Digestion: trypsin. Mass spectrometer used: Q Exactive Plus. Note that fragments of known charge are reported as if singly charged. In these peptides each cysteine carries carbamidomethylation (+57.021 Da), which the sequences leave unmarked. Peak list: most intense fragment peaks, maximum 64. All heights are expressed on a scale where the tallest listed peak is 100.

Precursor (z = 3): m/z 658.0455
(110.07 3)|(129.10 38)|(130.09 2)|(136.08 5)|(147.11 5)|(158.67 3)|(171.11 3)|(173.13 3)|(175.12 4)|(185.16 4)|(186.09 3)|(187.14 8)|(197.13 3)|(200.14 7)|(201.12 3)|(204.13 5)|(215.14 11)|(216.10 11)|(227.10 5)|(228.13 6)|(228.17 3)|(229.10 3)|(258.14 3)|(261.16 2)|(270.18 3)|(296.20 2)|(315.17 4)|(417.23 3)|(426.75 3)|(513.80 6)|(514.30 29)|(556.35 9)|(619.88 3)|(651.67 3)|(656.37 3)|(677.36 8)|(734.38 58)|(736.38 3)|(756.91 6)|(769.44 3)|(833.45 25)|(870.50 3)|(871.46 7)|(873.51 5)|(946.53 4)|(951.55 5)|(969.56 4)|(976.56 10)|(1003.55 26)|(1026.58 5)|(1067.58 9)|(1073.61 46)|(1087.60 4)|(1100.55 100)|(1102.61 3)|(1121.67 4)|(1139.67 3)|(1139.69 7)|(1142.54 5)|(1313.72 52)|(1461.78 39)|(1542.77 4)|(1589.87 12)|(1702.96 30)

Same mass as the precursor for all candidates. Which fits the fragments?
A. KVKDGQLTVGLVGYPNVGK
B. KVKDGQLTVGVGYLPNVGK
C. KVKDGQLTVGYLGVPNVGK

A, i.e. KVKDGQLTVGLVGYPNVGK.

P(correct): 0.99
Peaks accounted for:
- 734.38: y(7)
- 129.10: y(1)-H2O
- 514.30: y(5)
- 1003.55: y(10)
- 833.45: y(8)
- 677.36: y(6)
- 1139.69: b(11)
- 513.80: b(10)++
- 951.55: b(9)-H2O
- 136.08: imm Y
- 147.11: y(1)
- 1026.58: b(10)
- 204.13: y(2)
- 969.56: b(9)
- 1121.67: b(11)-H2O
- 946.53: y(9)
- 417.23: y(8)++
- 619.88: b(12)++
- 426.75: b(8)-H2O++
- 769.44: b(15)-H2O++
- 1102.61: y(11)
- 228.17: b(2)
- 656.37: b(6)
- 258.14: internal-TVG
- 270.18: internal-VGL
- 870.50: b(8)
- 130.09: y(1)-NH3